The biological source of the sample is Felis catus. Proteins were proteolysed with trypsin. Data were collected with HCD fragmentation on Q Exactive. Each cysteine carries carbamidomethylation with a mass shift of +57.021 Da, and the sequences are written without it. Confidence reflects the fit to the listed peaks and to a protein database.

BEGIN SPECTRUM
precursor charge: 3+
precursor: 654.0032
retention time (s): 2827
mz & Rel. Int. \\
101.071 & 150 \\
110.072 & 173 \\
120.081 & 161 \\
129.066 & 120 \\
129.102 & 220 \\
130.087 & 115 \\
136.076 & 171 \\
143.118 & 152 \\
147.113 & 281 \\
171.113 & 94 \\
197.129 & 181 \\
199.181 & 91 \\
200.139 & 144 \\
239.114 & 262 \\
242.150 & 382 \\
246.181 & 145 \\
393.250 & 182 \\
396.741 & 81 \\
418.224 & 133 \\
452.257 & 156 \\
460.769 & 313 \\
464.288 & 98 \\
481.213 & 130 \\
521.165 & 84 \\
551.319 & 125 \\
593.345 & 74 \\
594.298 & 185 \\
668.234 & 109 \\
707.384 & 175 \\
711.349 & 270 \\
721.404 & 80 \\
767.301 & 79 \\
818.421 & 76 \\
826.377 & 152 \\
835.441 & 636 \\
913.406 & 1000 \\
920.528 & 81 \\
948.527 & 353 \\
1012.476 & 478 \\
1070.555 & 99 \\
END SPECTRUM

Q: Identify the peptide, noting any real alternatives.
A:
#1 GALITHQNIVSDCSAFVK - 0.99

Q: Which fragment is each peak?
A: 101.071 = a2; 110.072 = H immonium; 120.081 = F immonium; 129.066 = b2; 129.102 = y1-H2O; 130.087 = y1-NH3; 147.113 = y1; 197.129 = y3++; 239.114 = internal-TH; 242.150 = b3; 246.181 = y2; 393.250 = y3; 418.224 = b8++; 464.288 = y4; 481.213 = internal-THQN; 551.319 = y5; 593.345 = b6; 711.349 = y6; 721.404 = b7; 818.421 = b8-NH3; 826.377 = y7; 835.441 = b8; 913.406 = y8; 920.528 = a9; 948.527 = b9; 1012.476 = y9

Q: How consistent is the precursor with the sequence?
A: The m/z calculates to 654.0034, so the error is -0.3 ppm.

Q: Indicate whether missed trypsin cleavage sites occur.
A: It has none.

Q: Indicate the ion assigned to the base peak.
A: The peak at m/z 913.406 is assigned to y8, which represents the last 8 residues (SDCSAFVK), charge 1+.

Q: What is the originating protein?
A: Long-chain-fatty-acid--CoA ligase (ACSL1, A0ABI7X0R7), residues 285 to 302.